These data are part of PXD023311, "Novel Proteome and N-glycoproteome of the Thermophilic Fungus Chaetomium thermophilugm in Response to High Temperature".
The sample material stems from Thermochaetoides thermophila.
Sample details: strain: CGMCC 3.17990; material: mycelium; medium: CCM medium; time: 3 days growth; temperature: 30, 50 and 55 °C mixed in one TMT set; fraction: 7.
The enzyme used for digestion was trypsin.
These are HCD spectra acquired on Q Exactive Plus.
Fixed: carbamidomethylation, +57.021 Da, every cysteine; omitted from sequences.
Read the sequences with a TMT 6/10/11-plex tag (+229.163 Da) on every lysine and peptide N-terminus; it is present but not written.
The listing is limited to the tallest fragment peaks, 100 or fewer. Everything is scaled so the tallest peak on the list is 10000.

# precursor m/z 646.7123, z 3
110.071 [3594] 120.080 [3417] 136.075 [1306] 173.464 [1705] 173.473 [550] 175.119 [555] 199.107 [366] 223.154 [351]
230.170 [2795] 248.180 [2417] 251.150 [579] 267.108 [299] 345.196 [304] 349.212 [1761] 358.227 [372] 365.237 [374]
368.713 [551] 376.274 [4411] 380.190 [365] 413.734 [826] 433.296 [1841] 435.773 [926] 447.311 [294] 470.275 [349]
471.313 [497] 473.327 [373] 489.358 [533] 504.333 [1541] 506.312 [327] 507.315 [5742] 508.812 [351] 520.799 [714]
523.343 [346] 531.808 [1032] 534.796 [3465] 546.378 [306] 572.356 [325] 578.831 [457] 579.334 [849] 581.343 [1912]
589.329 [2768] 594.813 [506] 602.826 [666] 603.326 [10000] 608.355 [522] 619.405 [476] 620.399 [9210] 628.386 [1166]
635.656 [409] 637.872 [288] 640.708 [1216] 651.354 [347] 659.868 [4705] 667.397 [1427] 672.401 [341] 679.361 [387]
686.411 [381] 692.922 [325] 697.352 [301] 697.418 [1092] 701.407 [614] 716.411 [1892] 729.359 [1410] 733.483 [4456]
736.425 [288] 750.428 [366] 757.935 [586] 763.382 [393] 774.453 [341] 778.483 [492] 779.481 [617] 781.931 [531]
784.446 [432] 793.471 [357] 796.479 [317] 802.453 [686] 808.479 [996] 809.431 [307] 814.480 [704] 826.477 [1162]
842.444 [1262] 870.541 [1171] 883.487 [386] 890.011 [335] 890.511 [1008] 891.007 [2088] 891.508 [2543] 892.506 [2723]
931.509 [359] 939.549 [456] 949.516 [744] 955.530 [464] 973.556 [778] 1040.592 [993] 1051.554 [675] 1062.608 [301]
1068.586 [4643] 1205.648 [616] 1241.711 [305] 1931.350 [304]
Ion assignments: 376.274 y1 +K; 507.315 y2 +M; 620.399 y3 +I; 733.483 y4 +L; 870.541 y5 +H; 435.773 y5 2+; 1241.711 y8 +EIE; 697.418 b4; 349.212 b4 2+; 413.734 b5 2+ +E; 939.549 b6 +I; 470.275 b6 2+; 1068.586 b7 +E; 534.796 b7 2+; 1205.648 b8 +H; 603.326 b8 2+; 659.868 b9 2+ +L; 716.411 b10 2+ +I; 781.931 b11 2+ +M; 809.431 b5-NH3; 1051.554 b7-NH3; 594.813 b8-NH3 2+; 651.354 b9-NH3 2+; 1040.592 a7; 640.708 precursor-H2O 3+; 223.154 int. HL-CO; 251.150 int. HL; 267.108 int. EH; 380.190 int. IEH; 110.071 imm(H); 230.170 whole tag
Suggested sequence: VRPDEIEHLIMK, 0.99
Chemical formula: C81[13C]8H150N20[15N]2O23S; Theoretical neutral mass: 1937.1174 Da; Bond coverage: 8 of 11; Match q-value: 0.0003; Neutral mass: 1937.115 Da; Order taken from the database: V1-D4